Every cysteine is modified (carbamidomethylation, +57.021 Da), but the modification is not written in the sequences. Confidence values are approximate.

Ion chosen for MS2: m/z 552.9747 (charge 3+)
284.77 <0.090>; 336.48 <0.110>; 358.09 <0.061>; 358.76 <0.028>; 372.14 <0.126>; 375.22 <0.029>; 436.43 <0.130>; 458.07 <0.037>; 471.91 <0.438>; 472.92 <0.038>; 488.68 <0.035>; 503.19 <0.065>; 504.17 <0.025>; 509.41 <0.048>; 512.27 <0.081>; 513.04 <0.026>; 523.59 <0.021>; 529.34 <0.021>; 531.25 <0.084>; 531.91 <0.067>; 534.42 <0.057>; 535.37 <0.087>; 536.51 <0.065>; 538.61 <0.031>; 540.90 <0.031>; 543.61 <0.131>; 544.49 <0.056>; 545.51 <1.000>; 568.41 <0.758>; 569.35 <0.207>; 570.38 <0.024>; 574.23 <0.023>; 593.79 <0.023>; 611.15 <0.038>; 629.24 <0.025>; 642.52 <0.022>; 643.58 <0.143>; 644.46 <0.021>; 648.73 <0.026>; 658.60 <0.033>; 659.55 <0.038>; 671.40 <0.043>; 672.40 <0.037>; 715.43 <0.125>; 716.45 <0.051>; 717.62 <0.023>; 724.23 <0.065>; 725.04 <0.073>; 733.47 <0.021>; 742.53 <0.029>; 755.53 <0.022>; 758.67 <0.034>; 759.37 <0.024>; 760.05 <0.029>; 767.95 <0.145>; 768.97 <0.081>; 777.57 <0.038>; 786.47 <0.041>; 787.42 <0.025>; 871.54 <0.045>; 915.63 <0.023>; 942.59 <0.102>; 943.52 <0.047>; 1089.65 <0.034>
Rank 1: LRPDFLEAFPVPAGK
Est. probability: 99%
Alternatives: none close
PTMs: none; Elemental formula: C79H121N19O20; Monoisotopic mass: 1655.9035 Da; Precursor error: -0.8 ppm; Share of listed intensity explained: 62%; Cleavages seen: 6 of 14; Residues the ladder does not order: L1-F5, P10-V11, P12-K15
Interpreted peaks: {"545.51": "b9(2+)", "568.41": "y6", "471.91": "b8(2+)", "569.35": "y6 13C", "643.58": "b11(2+)", "436.43": "b7(2+)", "372.14": "y4", "715.43": "y7", "942.59": "b8", "284.77": "y6(2+)", "716.45": "y7 13C", "943.52": "b8 13C", "871.54": "b7", "786.47": "y8", "1089.65": "b9", "742.53": "b6", "629.24": "b5", "787.42": "y8 13C", "915.63": "y9"}

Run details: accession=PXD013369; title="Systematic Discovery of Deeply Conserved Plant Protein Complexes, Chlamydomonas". The sample material stems from Chlamydomonas reinhardtii. The sample: run type: fraction series; strain: UTEX 2337 (cell wall-less); material: whole cells; extract: nuclear extract (CelLytic PN kit); method: size exclusion fractionation (BioSep-SEC-s4000), Orbitrap Fusion; fraction: 27. Enzyme: trypsin. Fragment tolerance: 0.5 m/z.